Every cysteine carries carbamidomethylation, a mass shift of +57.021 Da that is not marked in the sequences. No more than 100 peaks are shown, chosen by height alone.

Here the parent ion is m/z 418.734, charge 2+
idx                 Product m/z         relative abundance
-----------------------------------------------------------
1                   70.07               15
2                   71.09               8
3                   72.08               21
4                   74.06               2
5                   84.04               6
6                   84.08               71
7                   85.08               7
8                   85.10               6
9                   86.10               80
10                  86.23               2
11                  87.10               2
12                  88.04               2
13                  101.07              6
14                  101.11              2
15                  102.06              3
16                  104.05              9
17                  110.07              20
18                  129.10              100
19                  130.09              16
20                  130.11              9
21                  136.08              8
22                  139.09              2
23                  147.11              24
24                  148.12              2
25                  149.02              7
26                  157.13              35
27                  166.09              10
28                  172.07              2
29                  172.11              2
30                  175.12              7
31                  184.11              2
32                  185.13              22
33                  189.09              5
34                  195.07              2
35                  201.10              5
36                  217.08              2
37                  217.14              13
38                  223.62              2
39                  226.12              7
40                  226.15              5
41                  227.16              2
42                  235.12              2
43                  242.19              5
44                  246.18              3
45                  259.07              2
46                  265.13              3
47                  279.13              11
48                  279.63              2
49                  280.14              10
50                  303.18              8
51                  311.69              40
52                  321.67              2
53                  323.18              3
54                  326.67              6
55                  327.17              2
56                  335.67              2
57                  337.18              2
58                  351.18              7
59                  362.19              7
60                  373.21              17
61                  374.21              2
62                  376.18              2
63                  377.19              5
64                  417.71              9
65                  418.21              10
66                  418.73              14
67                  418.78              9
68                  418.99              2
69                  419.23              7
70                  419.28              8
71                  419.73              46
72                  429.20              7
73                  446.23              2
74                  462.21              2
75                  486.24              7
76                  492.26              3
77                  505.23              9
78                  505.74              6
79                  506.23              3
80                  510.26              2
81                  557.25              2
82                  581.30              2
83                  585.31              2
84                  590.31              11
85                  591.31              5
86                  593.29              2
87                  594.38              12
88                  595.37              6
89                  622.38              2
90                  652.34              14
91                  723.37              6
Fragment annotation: y(1) +K at 147.11, y(3) +PE at 373.21, y(4) +H at 510.26, y(5) +A at 581.30, y(6) +A at 652.34, y(6)++ at 326.67, y(7) +A at 723.37, y(7)++ at 362.19, b(2) +LA at 185.13, y(1)-H2O at 129.10, y(1)-NH3 at 130.09, y(4)-H2O at 492.26, a(2) at 157.13, int(AAH) at 280.14, int(AAAH) at 351.18, immonium P at 70.07, immonium E-H2O at 84.04, immonium K-NH3 at 84.08, immonium L/I at 86.10, immonium K at 101.11, immonium E at 102.06, immonium H at 110.07, immonium K-NH3 13C at 85.08, immonium L/I 13C at 87.10, y(1)-H2O 13C at 130.11, y(1) 13C at 148.12, y(6)++ 13C at 327.17, y(3) 13C at 374.21
Leading candidate: LAAAHPEK, probability 99%
Modifications: none; Share of listed intensity explained: 54%; Backbone bonds with an ion: 6 of 7; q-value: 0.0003; From protein: Very long-chain fatty acid transport protein (100119540, A0A7M7H2M5); Protein positions: 71-78; Stretches of unproven order: P6-E7

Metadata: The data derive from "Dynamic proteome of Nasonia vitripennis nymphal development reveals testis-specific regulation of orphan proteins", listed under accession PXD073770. Organism(s): Nasonia vitripennis. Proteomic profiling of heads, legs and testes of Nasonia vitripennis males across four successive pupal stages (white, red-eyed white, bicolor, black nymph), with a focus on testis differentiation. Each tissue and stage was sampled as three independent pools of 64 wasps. Proteolytic enzyme: trypsin. Measured on Q Exactive HF.